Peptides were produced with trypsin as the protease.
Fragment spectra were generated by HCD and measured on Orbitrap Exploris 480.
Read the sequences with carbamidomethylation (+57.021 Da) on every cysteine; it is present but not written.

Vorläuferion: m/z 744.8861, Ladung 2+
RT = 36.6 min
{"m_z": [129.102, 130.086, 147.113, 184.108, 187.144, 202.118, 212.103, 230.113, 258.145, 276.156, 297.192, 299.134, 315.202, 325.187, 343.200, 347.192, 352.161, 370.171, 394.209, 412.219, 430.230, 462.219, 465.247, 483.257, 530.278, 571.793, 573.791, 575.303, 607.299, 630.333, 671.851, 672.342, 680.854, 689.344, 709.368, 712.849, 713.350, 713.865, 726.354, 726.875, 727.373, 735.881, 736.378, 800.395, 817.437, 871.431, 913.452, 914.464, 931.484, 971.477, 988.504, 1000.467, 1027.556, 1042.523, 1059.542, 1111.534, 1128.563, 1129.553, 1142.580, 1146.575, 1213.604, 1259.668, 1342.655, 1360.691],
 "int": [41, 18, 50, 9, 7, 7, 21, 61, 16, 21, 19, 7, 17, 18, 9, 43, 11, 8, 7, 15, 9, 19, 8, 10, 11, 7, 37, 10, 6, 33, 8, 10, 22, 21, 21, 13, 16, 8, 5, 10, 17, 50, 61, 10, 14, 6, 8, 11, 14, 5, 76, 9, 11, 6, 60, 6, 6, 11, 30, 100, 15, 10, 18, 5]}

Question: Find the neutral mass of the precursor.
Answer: Applying (m/z − 1.00728) × 2 yields 1487.758 Da.

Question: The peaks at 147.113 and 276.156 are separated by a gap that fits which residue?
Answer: The two peaks differ by 129.043; this matches glutamate (E), residue mass 129.043.

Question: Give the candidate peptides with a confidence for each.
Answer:
1. AGTLSAGNKNLDAEK (prob. 0.99)

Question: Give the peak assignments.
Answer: 147.113 [y1], 276.156 [y2], 347.192 [y3], 462.219 [y4], 575.303 [y5], 689.344 [y6], 817.437 [y7], 931.484 [y8], 988.504 [y9], 1059.542 [y10], 530.278 [y10^2], 1146.575 [y11], 573.791 [y11^2], 1259.668 [y12], 630.333 [y12^2], 1360.691 [y13], 680.854 [y13^2], 709.368 [y14^2], 230.113 [b3], 343.200 [b4], 430.230 [b5], 914.464 [b10], 1027.556 [b11], 1142.580 [b12], 571.793 [b12^2], 1213.604 [b13], 1342.655 [b14], 129.102 [y1-H2O], 130.086 [y1-NH3], 258.145 [y2-H2O], 971.477 [y9-NH3], 1042.523 [y10-NH3], 1128.563 [y11-H2O], 1129.553 [y11-NH3], 671.851 [y13-H2O^2], 212.103 [b3-H2O], 325.187 [b4-H2O], 412.219 [b5-H2O], 483.257 [b6-H2O], 202.118 [a3], 315.202 [a4], 735.881 [precursor-H2O^2], 736.378 [precursor-NH3^2]